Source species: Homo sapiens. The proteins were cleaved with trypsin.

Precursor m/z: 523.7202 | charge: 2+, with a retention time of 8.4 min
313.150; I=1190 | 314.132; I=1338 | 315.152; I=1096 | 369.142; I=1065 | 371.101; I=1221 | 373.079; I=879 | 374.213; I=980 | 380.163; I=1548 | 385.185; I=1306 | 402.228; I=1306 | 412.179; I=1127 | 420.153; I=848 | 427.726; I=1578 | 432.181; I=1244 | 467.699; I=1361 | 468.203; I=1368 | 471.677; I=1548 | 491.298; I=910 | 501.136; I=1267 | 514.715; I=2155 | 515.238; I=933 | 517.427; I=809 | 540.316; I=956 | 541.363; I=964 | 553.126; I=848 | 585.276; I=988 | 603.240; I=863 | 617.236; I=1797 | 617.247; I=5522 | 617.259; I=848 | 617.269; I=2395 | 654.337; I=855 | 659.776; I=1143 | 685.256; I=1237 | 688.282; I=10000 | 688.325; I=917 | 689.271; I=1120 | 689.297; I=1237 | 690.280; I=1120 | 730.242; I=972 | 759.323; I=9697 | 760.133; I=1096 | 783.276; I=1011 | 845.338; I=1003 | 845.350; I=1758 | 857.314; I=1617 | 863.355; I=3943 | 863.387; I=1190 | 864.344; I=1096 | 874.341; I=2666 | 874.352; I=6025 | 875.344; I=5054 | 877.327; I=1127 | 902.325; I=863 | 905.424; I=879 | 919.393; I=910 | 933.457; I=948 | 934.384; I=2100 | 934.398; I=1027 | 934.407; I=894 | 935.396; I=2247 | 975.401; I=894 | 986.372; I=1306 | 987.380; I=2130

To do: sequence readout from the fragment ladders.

In neutral form, the 2+ precursor at m/z 523.7202 has a mass of 1045.426 Da.

We read the y series from the C-terminus, starting from water plus a proton (19.018):
y? 374.213: +355.195 = a gap (residues unknown)
y? 617.247: +243.034 = Y(+79.97)
y? 688.282: +71.035 = A
y? 759.323: +71.041 = A
y? 874.341: +115.018 = D
y? 975.401: +101.060 = T
Beyond the last y ion, up to the whole peptide (MH+): 71.03 = A

What the steps support is ATDAAY[Phospho][355.195 Da]; they leave the rest open.

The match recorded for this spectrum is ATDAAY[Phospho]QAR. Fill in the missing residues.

355.195 Da is QAR, whose residues add up to 355.197.
The peptide's calculated mass is 1045.423 Da.

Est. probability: 99%
Ion assignments:
  374.213 y3
  617.247 y4
  688.282 y5
  759.323 y6
  380.163 y6++
  874.341 y7
  975.401 y8
  857.314 y7-NH3
  412.179 b5-H2O
  783.276 b7-H2O
  514.715 p-H2O++
  501.136 internal-DAAY[Phospho]